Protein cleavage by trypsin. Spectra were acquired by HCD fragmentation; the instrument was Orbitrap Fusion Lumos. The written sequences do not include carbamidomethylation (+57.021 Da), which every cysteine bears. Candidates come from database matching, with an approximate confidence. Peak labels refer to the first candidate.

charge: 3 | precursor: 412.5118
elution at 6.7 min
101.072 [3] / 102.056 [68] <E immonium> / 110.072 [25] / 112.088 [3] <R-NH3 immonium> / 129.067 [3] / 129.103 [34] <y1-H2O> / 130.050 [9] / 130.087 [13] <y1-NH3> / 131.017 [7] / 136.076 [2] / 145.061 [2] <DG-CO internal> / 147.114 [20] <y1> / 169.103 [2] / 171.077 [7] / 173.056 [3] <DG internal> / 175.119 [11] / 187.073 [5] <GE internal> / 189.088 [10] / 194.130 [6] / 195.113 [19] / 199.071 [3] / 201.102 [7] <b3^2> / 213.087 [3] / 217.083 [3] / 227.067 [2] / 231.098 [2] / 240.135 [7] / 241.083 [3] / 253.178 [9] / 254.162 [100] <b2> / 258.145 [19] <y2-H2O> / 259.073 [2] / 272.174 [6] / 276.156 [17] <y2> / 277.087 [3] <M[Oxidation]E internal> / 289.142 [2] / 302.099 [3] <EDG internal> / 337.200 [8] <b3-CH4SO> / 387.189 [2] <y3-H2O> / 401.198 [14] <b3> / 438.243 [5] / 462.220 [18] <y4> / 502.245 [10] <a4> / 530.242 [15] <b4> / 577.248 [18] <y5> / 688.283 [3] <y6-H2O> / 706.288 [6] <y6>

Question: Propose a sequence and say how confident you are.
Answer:
#1 RPM[Oxidation]EEDGEEK - 99%

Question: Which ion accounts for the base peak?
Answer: At m/z 254.162: b2, corresponding to the first 2 residues (RP), charge 1+.

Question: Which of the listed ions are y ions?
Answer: y1, y2, y4, y5 and y6.

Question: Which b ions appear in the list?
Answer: b2, b3 and b4.

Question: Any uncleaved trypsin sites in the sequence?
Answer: Missed sites: 0.